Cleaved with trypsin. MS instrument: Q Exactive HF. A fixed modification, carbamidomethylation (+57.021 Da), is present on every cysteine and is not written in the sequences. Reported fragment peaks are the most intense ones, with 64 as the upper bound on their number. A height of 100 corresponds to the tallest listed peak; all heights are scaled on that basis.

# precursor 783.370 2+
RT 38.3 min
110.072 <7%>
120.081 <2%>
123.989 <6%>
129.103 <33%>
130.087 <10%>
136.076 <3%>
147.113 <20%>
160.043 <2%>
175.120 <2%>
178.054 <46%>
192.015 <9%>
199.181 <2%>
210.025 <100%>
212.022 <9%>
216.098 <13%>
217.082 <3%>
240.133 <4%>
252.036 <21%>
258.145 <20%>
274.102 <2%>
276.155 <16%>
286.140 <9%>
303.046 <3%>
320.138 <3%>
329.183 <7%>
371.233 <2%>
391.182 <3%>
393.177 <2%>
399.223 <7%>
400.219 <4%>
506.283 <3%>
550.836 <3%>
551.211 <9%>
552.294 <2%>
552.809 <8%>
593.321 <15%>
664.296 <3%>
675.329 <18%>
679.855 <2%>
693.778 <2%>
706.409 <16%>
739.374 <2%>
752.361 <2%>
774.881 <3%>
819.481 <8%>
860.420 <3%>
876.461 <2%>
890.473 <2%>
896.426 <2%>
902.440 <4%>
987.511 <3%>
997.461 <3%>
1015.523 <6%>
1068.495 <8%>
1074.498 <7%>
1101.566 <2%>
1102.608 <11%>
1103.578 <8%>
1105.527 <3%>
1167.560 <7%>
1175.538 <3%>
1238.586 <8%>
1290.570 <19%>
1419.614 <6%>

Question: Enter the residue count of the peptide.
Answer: 13 residues long.

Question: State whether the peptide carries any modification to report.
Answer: No reportable modification.

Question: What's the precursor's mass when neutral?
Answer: The neutral mass is 1564.725 Da, from (m/z − 1.00728) × 2.

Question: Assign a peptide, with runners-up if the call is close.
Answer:
1. TDGFERPVLCDEK	99%

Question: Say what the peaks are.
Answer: {"y1+ +K": 147.113, "y2+ +E": 276.155, "y3+ +D": 391.182, "y4+ +C": 551.211, "y5+ +L": 664.296, "y7+ +PV": 860.420, "y11++": 675.329, "b2+ +TD": 217.082, "b3+ +G": 274.102, "b8+": 902.440, "b9+ +L": 1015.523, "b10+ +C": 1175.538, "b11+ +D": 1290.570, "b12+ +E": 1419.614, "y1-H2O+": 129.103, "y1-NH3+": 130.087, "y2-H2O+": 258.145, "b7-H2O++": 393.177, "imm(F)": 120.081}